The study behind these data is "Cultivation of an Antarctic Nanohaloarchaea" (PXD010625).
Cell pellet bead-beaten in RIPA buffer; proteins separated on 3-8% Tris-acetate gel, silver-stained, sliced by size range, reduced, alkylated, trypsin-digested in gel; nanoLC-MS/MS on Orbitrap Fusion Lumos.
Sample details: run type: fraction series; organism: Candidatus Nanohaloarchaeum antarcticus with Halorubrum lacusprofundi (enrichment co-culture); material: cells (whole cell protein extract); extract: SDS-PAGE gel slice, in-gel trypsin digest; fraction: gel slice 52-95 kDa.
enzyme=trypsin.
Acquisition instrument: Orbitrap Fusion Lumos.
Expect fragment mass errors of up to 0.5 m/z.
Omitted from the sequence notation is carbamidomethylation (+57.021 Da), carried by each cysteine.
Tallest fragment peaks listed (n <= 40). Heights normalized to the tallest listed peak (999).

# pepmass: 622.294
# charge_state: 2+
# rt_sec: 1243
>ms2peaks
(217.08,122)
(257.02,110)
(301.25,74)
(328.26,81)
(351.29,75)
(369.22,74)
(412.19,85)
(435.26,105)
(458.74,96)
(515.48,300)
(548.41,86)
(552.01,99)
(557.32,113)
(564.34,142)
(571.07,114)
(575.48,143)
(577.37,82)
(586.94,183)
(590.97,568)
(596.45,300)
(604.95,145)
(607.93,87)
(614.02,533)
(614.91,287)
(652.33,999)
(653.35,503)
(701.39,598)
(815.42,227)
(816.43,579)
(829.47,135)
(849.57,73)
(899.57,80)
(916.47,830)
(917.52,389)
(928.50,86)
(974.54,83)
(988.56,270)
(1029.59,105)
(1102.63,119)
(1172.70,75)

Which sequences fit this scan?
AANATYPGEGHR
Assignment confidence: very high, 99%

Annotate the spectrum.
369.22: y3
652.33: y6
815.42: y7
916.47: y8
458.74: y8 2+
1172.70: y11
586.94: y11 2+
257.02: b3
328.26: b4
351.29: y3-H2O
412.19: b5-NH3
564.34: a6
653.35: y6 iso1
917.52: y8 iso1

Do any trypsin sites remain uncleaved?
Missed cleavages: none.